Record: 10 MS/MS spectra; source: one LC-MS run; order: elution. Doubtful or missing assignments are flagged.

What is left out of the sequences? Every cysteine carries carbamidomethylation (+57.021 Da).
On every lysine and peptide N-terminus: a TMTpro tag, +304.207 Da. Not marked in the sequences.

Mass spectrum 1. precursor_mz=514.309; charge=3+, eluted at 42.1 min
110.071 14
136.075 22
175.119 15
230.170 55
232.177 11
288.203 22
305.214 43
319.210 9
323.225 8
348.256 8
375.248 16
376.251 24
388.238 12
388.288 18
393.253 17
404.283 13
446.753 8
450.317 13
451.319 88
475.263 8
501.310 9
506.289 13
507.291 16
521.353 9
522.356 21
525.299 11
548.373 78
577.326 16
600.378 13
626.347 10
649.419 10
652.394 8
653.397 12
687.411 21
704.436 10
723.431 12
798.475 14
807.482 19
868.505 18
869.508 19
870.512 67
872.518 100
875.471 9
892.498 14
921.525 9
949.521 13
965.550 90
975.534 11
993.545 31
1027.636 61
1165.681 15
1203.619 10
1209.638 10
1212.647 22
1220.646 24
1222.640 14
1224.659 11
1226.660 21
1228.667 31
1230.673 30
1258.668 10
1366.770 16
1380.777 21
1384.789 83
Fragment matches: 305.214 is intact tag; 446.753 is b6++; 451.319 is y1; 501.310 is b2-NH3; 548.373 is y2; 600.378 is b3-NH3; 649.419 is y3; 687.411 is b4-NH3; 704.436 is b4; 875.471 is b6-NH3; 892.498 is b6; 965.550 is a7; 975.534 is b7-H2O; 993.545 is b7
Putative peptide: RGVSMGTPK
Probability: 98%
Calculated monoisotopic mass: 1539.9052 Da

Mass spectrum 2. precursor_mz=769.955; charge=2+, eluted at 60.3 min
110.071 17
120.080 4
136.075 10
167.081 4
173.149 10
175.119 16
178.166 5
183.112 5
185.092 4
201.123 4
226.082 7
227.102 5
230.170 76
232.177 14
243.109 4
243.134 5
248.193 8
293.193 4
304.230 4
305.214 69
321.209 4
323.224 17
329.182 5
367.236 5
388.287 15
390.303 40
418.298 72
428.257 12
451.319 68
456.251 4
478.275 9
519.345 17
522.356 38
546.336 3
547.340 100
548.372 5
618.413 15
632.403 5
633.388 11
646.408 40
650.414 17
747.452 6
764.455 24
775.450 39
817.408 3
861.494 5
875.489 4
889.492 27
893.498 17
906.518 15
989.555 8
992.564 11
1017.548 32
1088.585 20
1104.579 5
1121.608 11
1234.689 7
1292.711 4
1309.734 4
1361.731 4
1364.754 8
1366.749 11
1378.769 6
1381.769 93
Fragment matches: 243.109 is int. NQ; 305.214 is intact tag; 390.303 is a1; 418.298 is b1; 451.319 is y1; 519.345 is a2; 522.356 is y2; 547.340 is b2; 618.413 is a3; 632.403 is y3-H2O; 633.388 is y3-NH3; 646.408 is b3; 650.414 is y3; 747.452 is a4; 764.455 is y4; 775.450 is b4; 861.494 is a5; 875.489 is y5-H2O; 889.492 is b5; 893.498 is y5; 989.555 is a6; 992.564 is y6; 1017.548 is b6; 1088.585 is b7; 1104.579 is y7-NH3; 1121.608 is y7
Putative peptide: LEVENQAK
Probability: 99%
Calculated monoisotopic mass: 1537.8961 Da

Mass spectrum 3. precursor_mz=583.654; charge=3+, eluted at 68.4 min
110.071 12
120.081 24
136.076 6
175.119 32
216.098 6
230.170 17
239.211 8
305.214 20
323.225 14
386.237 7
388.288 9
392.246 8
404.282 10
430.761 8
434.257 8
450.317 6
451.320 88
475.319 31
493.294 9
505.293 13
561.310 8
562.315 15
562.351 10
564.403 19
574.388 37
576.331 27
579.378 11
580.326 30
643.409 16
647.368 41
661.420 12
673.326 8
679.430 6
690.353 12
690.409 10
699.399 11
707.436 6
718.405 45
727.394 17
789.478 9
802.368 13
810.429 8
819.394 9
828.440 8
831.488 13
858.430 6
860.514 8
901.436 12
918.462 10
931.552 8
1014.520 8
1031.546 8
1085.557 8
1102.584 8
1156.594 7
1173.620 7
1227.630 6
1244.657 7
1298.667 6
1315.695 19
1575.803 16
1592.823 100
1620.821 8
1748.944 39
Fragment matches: 175.119 is y1; 305.214 is intact tag; 434.257 is b1; 505.293 is b2; 561.310 is y4; 576.331 is b3; 647.368 is b4; 673.326 is y5-NH3; 690.353 is y5; 690.409 is a5; 718.405 is b5; 802.368 is y6-NH3; 819.394 is y6; 831.488 is b6; 901.436 is y7-NH3; 918.462 is y7; 1014.520 is y8-NH3; 1031.546 is y8; 1085.557 is y9-NH3; 1102.584 is y9; 1156.594 is y10-NH3; 1173.620 is y10; 1227.630 is y11-NH3; 1244.657 is y11; 1298.667 is y12-NH3; 1315.695 is y12; 1748.944 is parent
Putative peptide: EAAAALVEEETRR
Probability: 99%
Calculated monoisotopic mass: 1747.9389 Da
Likely interfering peptide: VAVSQAALQQK, charge 3, m/z 584.36; its peaks: 451.320 is y1; 475.319 is b2; 574.388 is b3; 579.378 is y2; 661.420 is b4; 707.436 is y3; 789.478 is b5; 860.514 is b6; 931.552 is b7

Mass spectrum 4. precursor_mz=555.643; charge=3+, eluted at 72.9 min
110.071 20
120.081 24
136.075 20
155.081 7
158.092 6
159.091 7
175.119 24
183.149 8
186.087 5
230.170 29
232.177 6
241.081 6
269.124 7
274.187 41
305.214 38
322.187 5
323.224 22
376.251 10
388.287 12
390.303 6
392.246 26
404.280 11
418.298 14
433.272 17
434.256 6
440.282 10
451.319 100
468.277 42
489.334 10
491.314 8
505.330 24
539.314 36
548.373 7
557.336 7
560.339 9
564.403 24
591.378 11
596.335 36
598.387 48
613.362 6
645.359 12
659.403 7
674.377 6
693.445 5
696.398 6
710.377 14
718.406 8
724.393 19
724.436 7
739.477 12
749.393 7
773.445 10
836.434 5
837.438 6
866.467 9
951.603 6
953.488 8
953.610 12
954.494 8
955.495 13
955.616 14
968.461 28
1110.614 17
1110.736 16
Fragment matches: 120.081 is imm F; 136.075 is imm Y; 305.214 is intact tag; 440.282 is a1; 451.319 is y1; 468.277 is b1; 539.314 is b2; 596.335 is b3; 598.387 is y2; 696.398 is a4; 724.393 is b4; 968.461 is b6
Putative peptide: YAGQEDVFK
Probability: 99%
Calculated monoisotopic mass: 1663.9067 Da

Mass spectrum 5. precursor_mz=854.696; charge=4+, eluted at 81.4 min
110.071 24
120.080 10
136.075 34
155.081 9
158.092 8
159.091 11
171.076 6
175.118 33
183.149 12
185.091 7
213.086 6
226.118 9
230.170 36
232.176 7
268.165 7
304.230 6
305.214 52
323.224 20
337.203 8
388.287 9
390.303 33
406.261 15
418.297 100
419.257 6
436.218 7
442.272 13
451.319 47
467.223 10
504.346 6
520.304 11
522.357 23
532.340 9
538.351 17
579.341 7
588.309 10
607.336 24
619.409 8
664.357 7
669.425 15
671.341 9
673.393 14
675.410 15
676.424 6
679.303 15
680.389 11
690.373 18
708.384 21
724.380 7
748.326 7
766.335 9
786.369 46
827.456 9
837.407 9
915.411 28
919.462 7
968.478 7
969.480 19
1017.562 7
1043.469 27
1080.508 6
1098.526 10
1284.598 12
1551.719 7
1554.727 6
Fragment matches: 110.071 is imm H; 136.075 is imm Y; 226.118 is int. PAG; 268.165 is int. PLG; 305.214 is intact tag; 390.303 is a1; 418.297 is b1; 436.218 is int. PPGPS; 451.319 is y1; 467.223 is int. PGPSQ; 538.351 is y2; 669.425 is b4; 675.410 is y3; 1017.562 is y7
Putative peptide: IPPGPSQDSVYSDPLGSTPAGAGEGVHSK
Probability: 60%

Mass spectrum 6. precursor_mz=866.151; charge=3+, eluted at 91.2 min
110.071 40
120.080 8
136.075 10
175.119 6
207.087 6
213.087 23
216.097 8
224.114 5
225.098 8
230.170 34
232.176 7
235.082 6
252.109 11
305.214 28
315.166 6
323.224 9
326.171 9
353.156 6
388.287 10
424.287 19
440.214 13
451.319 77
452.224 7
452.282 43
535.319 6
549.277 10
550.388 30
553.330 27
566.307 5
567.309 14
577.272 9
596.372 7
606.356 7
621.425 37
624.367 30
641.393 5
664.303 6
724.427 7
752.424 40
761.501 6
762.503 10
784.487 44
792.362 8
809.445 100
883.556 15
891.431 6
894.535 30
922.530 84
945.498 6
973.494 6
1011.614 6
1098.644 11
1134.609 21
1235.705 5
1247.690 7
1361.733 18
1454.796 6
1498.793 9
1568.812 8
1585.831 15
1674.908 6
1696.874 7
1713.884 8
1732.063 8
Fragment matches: 110.071 is imm H; 120.080 is imm F; 136.075 is imm Y; 207.087 is int. HS-H2O; 213.087 is int. PD; 216.097 is int. SQ; 224.114 is int. NH-CO; 225.098 is int. HS; 252.109 is int. NH; 305.214 is intact tag; 315.166 is int. SQV; 326.171 is int. LPD; 353.156 is int. HSQ; 424.287 is a1; 440.214 is int. PDLN; 451.319 is y1; 452.224 is int. LNHS; 452.282 is b1; 535.319 is b2-H2O; 550.388 is y2; 553.330 is b2; 577.272 is int. PDLNH; 596.372 is a3; 606.356 is b3-H2O; 621.425 is y3; 624.367 is b3; 664.303 is int. PDLNHS; 724.427 is a4; 752.424 is b4; 784.487 is y4; 809.445 is b5; 883.556 is y5; 894.535 is a6; 922.530 is b6; 1011.614 is y6; 1098.644 is y7; 1134.609 is b8; 1235.705 is y8; 1247.690 is b9; 1361.733 is b10; 1498.793 is b11; 1568.812 is b12-NH3; 1585.831 is b12; 1674.908 is y12; 1713.884 is b13
Putative peptide: FTAQGLPDLNHSQVYAVK
Probability: 99%
Calculated monoisotopic mass: 2595.4306 Da

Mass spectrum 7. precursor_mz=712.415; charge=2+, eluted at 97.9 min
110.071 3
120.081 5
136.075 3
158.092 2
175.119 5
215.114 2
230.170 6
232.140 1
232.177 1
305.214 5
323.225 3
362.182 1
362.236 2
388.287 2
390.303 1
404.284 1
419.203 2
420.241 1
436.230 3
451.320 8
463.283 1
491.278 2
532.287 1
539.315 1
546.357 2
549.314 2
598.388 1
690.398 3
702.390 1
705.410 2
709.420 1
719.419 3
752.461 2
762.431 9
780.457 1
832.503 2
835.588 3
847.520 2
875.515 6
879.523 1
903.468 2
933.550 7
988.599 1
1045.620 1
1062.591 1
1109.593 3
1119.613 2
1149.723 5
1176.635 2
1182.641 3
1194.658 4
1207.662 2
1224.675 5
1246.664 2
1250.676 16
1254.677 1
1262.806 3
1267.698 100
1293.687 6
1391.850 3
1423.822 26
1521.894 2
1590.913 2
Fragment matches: 120.081 is imm F; 158.092 is y1-NH3; 175.119 is y1; 215.114 is y2-NH3; 232.140 is y2; 305.214 is intact tag; 362.182 is y3-NH3; 362.236 is b1; 419.203 is y4-NH3; 436.230 is y4; 463.283 is a2; 491.278 is b2; 532.287 is y5-NH3; 549.314 is y5; 702.390 is y7-NH3; 705.410 is b4; 719.419 is y7; 762.431 is b5; 832.503 is y8; 847.520 is a6; 875.515 is b6; 933.550 is y9; 988.599 is b7; 1045.620 is b8; 1062.591 is y10; 1423.822 is parent
Putative peptide: GETLGLIGFGR
Probability: 99%
Calculated monoisotopic mass: 1422.8156 Da

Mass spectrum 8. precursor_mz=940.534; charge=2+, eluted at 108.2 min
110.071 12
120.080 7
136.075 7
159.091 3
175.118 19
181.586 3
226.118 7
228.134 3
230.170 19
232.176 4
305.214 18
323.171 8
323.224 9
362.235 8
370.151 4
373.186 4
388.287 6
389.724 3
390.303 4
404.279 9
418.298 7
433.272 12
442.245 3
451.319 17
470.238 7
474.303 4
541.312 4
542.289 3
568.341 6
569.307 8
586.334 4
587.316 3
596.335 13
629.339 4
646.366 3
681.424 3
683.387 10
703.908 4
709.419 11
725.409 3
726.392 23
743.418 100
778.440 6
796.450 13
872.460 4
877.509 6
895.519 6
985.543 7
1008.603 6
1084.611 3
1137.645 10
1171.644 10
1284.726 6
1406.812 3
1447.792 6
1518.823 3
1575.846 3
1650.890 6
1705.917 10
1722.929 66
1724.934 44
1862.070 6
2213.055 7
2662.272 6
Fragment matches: 120.080 is imm F; 136.075 is imm Y; 175.118 is y1; 226.118 is int. PQ; 305.214 is intact tag; 323.171 is int. PPQ; 362.235 is b1; 373.186 is int. PQF; 433.272 is b2; 470.238 is int. PPQF; 568.341 is a3; 569.307 is int. PPQFV; 596.335 is b3; 629.339 is y5-NH3; 646.366 is y5; 681.424 is a4; 709.419 is b4; 726.392 is y6-NH3; 743.418 is y6; 778.440 is b5-H2O; 796.450 is b5; 872.460 is y7; 877.509 is b6-H2O; 895.519 is b6; 985.543 is y8; 1008.603 is b7; 1084.611 is y9; 1137.645 is b8; 1171.644 is y10; 1284.726 is y11; 1447.792 is y12; 1518.823 is y13
Putative peptide: GAYLSVLEPPQFVR
Probability: 99%
Calculated monoisotopic mass: 1879.0528 Da

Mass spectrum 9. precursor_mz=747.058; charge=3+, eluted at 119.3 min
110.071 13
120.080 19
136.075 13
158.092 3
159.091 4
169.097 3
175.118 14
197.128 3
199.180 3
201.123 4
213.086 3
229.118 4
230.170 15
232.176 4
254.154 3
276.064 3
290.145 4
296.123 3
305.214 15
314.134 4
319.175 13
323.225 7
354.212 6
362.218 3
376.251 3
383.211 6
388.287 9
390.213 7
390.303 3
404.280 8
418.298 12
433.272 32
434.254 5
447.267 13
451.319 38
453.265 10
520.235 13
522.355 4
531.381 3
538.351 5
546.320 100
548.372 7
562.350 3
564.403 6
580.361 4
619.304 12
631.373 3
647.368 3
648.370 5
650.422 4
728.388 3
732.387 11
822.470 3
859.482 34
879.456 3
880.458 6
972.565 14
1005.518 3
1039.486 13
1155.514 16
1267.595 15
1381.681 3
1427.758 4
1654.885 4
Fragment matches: 120.080 is imm F; 158.092 is y1-NH3; 175.118 is y1; 290.145 is y2; 296.123 is int. PTD-H2O; 305.214 is intact tag; 314.134 is int. PTD; 433.272 is b1; 520.235 is y4; 619.304 is y5; 631.373 is b3; 728.388 is b4-H2O; 732.387 is y6; 859.482 is b5; 879.456 is y7; 972.565 is b6; 1039.486 is y8; 1267.595 is y10
Putative peptide: QPTDIILDCFLVTEDR
Probability: 99%
Calculated monoisotopic mass: 2238.1527 Da

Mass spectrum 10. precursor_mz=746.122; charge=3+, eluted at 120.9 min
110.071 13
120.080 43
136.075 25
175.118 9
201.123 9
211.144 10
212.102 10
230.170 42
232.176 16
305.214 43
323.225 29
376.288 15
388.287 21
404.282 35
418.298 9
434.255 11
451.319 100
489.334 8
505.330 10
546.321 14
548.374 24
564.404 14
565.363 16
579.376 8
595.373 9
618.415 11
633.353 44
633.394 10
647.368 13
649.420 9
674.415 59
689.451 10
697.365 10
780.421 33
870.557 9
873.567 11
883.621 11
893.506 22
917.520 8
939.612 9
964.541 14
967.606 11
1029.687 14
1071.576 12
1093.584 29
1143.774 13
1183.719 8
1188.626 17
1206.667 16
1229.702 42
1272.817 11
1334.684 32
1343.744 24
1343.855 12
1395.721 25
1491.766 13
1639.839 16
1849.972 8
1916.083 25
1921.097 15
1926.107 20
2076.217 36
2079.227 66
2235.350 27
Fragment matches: 120.080 is imm F; 305.214 is intact tag; 376.288 is a1; 404.282 is b1; 451.319 is y1; 633.353 is b3; 780.421 is b4; 883.621 is y2; 893.506 is b5; 964.541 is b6; 1093.584 is b7; 1143.774 is y4; 1206.667 is b8; 1272.817 is y5; 1343.855 is y6
Putative peptide: VNDFLAEIFKK
Probability: 99%
Calculated monoisotopic mass: 2235.3449 Da

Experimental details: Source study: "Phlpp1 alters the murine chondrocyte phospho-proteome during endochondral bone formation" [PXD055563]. The sample was sourced from Mus musculus. The sample: material: chondrocytes; extract: total protein (unenriched); fraction: 01. The protein sample was treated with trypsin for digestion. The mass spectrometer was Orbitrap Fusion Lumos.